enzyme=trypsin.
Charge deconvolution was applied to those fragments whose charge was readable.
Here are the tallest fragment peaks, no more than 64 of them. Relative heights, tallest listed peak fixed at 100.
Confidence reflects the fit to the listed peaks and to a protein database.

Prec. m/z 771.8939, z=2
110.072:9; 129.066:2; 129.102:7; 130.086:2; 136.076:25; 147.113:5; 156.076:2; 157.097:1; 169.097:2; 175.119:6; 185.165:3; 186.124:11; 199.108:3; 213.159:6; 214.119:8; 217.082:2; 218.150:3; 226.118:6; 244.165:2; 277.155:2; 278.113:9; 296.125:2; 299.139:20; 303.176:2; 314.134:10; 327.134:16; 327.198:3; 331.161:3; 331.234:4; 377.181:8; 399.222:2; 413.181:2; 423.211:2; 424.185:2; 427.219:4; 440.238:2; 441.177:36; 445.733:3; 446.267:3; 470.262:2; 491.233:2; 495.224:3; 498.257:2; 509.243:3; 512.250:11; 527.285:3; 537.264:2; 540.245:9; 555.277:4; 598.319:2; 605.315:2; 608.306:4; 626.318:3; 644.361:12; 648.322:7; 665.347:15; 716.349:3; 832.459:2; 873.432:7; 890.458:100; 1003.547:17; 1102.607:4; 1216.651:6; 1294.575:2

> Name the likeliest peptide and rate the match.
YYNVIPQPQHQR
Assignment confidence: 99%

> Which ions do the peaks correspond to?
y7 = 890.458, b3 = 441.177, Imm-Y = 136.076, a2 = 299.139, y8 = 1003.547, b2 = 327.134, y5 = 665.347, int. NV-CO = 186.124, a4 = 512.250, int. YN = 278.113, Imm-H = 110.072, b4 = 540.245, int. NV = 214.119, int. YNV = 377.181, y7-NH3 = 873.432, y5-NH3 = 648.322, y10 = 1216.651, int. VI = 213.159, y1 = 175.119, int. PQ = 226.118, y9 = 1102.607, int. PQPQHQ = 716.349, int. VI-CO = 185.165, y7(2+) = 445.733, a3 = 413.181, int. QPQH = 491.233, y3 = 440.238, y2 = 303.176, y3-NH3 = 423.211

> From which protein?
Large ribosomal subunit protein bL27m (SFRICE_000001, A0A2H1VGX0, Spodoptera frugiperda), residues 121 to 132 (other genes whose proteins hold it: 1).